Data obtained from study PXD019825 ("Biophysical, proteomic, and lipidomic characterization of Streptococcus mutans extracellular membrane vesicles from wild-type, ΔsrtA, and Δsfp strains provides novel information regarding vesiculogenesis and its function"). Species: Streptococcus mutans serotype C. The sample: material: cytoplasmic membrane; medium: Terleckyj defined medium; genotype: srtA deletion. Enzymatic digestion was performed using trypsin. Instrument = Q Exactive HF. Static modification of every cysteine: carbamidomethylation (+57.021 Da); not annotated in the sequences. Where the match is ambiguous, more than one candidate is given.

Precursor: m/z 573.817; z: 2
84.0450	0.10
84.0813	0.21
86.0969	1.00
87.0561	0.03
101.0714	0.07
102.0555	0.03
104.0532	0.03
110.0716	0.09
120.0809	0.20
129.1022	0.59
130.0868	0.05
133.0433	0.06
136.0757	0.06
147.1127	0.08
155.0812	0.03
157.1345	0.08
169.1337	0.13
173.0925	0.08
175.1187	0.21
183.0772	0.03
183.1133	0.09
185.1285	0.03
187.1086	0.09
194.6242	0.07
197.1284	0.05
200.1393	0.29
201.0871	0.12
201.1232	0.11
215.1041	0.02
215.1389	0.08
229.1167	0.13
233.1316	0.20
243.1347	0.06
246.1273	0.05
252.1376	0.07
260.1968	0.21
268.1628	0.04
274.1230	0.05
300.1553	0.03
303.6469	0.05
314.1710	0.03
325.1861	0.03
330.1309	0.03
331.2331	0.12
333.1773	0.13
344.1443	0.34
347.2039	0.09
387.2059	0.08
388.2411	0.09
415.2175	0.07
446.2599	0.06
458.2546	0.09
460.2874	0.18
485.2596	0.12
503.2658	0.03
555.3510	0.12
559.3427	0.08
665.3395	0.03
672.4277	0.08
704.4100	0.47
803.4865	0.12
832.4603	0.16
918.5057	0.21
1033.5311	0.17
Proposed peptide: LDDVMLITAR
Estimated confidence: 90%
Share of listed intensity explained: 43%; Bonds covered: 7 of 9; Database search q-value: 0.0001; Protein: DNA topoisomerase 4 subunit A (parC, A0AAX1K3Q6); Position in protein: 652-661; Stretches of unproven order: M5-L6, T8-A9
Ion assignments:
- immonium L/I, 86.10
- y6, 704.41
- b3, 344.14
- y1, 175.12
- y8, 918.51
- y4, 460.29
- y9, 1033.53
- b2, 229.12
- y7, 803.49
- a2, 201.12
- int. DV-CO, 187.11
- y3, 347.20
- int. TA, 173.09
- int. IT, 215.14
- int. IT-H2O, 197.13
- immonium M, 104.05
- int. DDV, 330.13
- int. TA-H2O, 155.08
- int. DV, 215.10